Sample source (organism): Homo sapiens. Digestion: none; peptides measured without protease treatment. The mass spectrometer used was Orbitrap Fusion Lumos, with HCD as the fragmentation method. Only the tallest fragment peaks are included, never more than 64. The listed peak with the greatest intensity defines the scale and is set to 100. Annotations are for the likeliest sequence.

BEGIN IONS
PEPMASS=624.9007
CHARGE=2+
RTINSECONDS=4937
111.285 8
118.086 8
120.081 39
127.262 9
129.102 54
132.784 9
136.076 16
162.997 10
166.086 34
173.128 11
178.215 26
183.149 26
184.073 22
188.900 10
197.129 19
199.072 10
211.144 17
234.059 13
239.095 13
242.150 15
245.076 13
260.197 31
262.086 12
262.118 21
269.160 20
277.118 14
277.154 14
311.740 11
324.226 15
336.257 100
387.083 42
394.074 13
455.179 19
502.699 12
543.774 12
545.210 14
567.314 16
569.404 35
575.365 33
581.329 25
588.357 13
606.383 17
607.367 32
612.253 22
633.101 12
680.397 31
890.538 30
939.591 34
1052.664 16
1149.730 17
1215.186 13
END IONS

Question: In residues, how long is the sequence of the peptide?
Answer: Its length is 11 residues.

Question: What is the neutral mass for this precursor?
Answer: In daltons, 1247.787, from (m/z − 1.00728) × 2.

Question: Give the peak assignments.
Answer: y2 at 260.20, y5 at 569.40, y8 at 939.59, y9 at 1052.66, y10 at 1149.73, y10++ at 575.37, b2 at 197.13, b5 at 567.31, b6 at 680.40, b8 at 890.54, internal-IPL at 324.23, internal-PIEQI at 581.33

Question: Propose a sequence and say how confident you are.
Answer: VPIEQIPLVKL (prob. 0.99)

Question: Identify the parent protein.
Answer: tRNA-uridine aminocarboxypropyltransferase 1 (DTWD1, Q8N5C7), residues 79 to 89.

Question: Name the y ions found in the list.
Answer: y2, y5, y8, y9 and y10.

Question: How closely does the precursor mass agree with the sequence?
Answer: The m/z should be 624.8999 in theory, so the error is +1.2 ppm.